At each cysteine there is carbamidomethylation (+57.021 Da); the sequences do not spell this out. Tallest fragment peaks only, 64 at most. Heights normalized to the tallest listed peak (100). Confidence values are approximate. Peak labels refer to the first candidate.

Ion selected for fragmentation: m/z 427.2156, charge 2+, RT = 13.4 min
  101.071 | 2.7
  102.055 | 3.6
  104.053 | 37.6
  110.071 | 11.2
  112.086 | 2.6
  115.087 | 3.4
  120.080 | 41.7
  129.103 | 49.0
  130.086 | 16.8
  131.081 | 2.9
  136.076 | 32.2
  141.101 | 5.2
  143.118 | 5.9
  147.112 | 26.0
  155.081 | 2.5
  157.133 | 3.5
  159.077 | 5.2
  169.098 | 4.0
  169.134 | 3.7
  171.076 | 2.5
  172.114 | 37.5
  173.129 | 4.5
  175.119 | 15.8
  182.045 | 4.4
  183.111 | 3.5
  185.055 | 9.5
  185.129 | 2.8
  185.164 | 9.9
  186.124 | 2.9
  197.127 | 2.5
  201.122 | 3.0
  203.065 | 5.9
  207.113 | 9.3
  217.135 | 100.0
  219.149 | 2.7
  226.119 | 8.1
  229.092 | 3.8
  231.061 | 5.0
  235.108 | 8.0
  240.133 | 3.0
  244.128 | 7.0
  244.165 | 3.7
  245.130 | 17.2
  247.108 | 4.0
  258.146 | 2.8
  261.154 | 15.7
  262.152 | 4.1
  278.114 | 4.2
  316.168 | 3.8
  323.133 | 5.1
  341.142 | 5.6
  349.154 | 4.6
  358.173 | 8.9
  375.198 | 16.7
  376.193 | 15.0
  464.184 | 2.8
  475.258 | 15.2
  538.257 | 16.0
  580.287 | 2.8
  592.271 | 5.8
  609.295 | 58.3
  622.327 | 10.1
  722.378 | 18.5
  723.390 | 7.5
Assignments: a2 217.135 | y5 609.295 | y1-18 129.103 | immonium M 104.053 | immonium Y 136.076 | y1 147.112 | y6 722.378 | b2 245.130 | y1-17 130.086 | y3 375.198 | y4 538.257 | y2 261.154 | int AY-28 207.113 | y3-17 358.173 | int AY 235.108 | y2-17 244.128 | y5-17 592.271 | int YN 278.114 | int NN 229.092 | b3 316.168 | int LA-28 157.133 | int LA 185.129
Hits:
* MLAYNNK, probability 99%
PTMs: none | Calculated mass: 852.4164 Da | Mass error: +0.3 ppm | Order taken from the database: none

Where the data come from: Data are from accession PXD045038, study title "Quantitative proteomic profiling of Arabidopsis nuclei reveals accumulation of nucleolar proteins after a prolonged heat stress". Species: Arabidopsis thaliana. The study asks how heat stress changes the nuclear proteome of Arabidopsis seedlings. Nuclei were isolated from 15-day-old Col-0 seedlings at 22 °C, after 37 °C for 4 h or 24 h, and after 24 h recovery at 22 °C, with three biological replicates each, and analysed by label-free quantification. The protease used was trypsin. Which instrument? Q Exactive Plus.